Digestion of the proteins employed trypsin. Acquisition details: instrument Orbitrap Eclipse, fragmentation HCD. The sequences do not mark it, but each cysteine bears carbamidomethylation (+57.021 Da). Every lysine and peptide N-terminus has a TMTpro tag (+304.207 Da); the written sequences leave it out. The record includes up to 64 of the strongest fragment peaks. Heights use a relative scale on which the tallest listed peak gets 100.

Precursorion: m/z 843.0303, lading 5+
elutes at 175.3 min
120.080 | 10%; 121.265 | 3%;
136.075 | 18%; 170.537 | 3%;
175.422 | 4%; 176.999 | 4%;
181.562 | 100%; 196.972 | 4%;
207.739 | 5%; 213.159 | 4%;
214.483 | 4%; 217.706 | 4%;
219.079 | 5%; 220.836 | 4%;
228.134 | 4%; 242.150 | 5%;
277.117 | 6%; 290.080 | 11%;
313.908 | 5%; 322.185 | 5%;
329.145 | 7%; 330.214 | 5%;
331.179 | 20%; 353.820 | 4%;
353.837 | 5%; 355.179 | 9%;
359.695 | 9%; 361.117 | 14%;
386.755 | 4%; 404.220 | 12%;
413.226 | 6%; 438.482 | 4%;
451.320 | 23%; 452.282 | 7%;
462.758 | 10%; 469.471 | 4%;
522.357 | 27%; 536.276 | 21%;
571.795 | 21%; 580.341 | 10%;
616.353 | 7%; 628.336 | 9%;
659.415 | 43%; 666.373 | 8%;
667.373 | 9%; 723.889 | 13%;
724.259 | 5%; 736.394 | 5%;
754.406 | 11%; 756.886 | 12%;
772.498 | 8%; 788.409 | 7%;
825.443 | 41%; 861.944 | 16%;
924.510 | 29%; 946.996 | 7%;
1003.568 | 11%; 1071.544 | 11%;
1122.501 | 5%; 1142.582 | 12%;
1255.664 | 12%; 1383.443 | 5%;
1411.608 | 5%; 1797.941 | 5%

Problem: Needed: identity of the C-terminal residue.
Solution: The residue is lysine (K).

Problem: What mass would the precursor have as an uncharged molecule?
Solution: From (m/z − 1.00728) × 5 we get 4210.115 Da.

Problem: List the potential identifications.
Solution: FQSSAVM[+15.9949]ALQEACEAYLVGLFEDTNLCAIHAK
ID confidence: confident
Alternatives: none in contention

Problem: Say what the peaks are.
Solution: 120.08 is Imm-F | 136.08 is Imm-Y | 213.16 is LV internal | 219.08 is M[+15.9949]A internal | 228.13 is NL internal | 242.15 is LQ internal | 277.12 is FE internal | 290.08 is CE internal | 322.19 is AIH internal | 329.15 is QEA internal | 330.21 is y3++ | 361.12 is EAC internal | 386.76 is y4++ | 451.32 is y1 | 452.28 is b1 | 522.36 is y2 | 580.34 is b2 | 659.42 is y3 | 666.37 is y9++ | 667.37 is b3 | 723.89 is y10++ | 736.39 is b4-H2O | 754.41 is b4 | 772.50 is y4 | 788.41 is y11++ | 825.44 is b5 | 861.94 is y12++ | 924.51 is b6 | 947.00 is y14++ | 1003.57 is y6 | 1071.54 is b7 | 1142.58 is b8 | 1255.66 is b9

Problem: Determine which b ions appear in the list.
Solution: b1, b2, b3, b4, b5, b6, b7, b8 and b9.

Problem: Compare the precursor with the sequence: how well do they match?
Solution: The error is +2.8 ppm relative to the theoretical m/z of 843.0280.

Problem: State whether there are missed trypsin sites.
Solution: Zero missed sites.